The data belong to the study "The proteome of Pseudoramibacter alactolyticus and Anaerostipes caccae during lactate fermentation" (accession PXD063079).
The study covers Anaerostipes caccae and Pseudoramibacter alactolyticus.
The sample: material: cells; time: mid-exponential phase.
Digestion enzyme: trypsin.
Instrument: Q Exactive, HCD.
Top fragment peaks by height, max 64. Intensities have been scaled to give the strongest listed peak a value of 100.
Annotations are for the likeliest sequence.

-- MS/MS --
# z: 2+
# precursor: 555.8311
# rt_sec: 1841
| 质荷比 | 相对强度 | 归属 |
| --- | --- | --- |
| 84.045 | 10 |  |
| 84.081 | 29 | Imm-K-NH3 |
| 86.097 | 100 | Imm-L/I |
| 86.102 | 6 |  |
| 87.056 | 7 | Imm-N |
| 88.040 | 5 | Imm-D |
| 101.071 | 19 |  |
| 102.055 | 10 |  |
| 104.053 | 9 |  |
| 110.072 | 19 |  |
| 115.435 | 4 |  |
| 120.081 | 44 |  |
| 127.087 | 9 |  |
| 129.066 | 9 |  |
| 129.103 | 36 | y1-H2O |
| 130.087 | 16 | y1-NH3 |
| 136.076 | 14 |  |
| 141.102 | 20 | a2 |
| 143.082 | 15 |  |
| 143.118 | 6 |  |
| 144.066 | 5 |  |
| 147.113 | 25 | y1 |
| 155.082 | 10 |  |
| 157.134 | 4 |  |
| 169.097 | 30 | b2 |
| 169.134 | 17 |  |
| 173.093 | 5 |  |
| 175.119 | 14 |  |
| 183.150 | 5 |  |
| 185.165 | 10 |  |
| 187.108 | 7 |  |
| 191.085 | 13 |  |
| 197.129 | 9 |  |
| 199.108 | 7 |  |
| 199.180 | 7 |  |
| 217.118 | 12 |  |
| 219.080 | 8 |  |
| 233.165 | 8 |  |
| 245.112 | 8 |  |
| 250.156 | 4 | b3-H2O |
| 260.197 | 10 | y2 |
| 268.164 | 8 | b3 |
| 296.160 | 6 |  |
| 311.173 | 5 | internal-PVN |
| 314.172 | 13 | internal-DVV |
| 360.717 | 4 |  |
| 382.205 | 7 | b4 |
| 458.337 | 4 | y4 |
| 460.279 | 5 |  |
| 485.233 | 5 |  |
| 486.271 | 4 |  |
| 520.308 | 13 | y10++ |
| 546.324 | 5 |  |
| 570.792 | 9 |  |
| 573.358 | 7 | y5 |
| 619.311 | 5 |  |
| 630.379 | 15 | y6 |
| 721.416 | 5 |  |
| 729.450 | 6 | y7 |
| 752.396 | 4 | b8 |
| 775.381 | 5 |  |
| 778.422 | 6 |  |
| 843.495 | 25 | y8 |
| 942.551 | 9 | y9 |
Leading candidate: APVNVGDVVIK (near certain, 99%)
Mods: none
Formula: C50H87N13O15
Precursor error: +2.9 ppm
Share of listed intensity explained: 51%
Cleavages seen: 10 of 10
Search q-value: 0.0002
Protein: DUF1667 domain-containing protein (ANACAC_02733, B0MGL5)
Taxon: Anaerostipes caccae
Order not fixed by the main ion series: none